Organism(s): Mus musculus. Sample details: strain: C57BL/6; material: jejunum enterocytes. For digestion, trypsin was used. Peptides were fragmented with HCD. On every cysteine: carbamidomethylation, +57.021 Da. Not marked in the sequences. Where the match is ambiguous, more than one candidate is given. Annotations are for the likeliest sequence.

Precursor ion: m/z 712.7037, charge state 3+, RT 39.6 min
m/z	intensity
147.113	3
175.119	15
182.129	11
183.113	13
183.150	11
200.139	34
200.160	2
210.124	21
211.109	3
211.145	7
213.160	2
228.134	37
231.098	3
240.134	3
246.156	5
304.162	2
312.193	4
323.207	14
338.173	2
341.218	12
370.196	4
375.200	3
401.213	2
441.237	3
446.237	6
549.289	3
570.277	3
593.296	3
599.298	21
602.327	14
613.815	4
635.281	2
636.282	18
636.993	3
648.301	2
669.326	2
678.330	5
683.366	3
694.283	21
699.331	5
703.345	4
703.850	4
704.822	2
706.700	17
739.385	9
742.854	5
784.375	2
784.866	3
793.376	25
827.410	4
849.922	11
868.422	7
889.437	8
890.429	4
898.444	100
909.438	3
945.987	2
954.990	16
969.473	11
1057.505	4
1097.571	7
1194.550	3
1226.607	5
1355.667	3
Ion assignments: {"y1 +R": 175.119, "y2 +E": 304.162, "y3 +A": 375.200, "y4 +A": 446.237, "y6 +GV": 602.327, "y7 +H": 739.385, "y7^2": 370.196, "y8 +E": 868.422, "y9 +T": 969.473, "y10 +K": 1097.571, "y10^2": 549.289, "y11 +E": 1226.607, "y11^2": 613.815, "y12 +E": 1355.667, "y12^2": 678.330, "y13^2 +E": 742.854, "y14^2 +T": 793.376, "y15^2 +L": 849.922, "y16^2 +P": 898.444, "y16^3": 599.298, "y17^2 +I": 954.990, "y17^3": 636.993, "b2 +QV": 228.134, "b3 +I": 341.218, "y12-H2O^2": 669.326, "y14-H2O^2": 784.375, "y14-NH3^2": 784.866, "y16-H2O^2": 889.437, "y17-H2O^2": 945.987, "b2-H2O": 210.124, "b2-NH3": 211.109, "b3-H2O": 323.207, "a2": 200.139, "p-H2O^3": 706.700, "internal-IP-CO": 183.150, "internal-IP": 211.145, "internal-VI": 213.160, "internal-TE": 231.098, "internal-PLT": 312.193, "internal-PLTE": 441.237, "internal-PLTEE": 570.277}
Best hit: QVIPLTEEEKTEHGVAAER (confident)
Mods: none
Explained intensity: 79%
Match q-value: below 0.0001
Taxon: Mus musculus
Order taken from the database: Q1-V2, G14-V15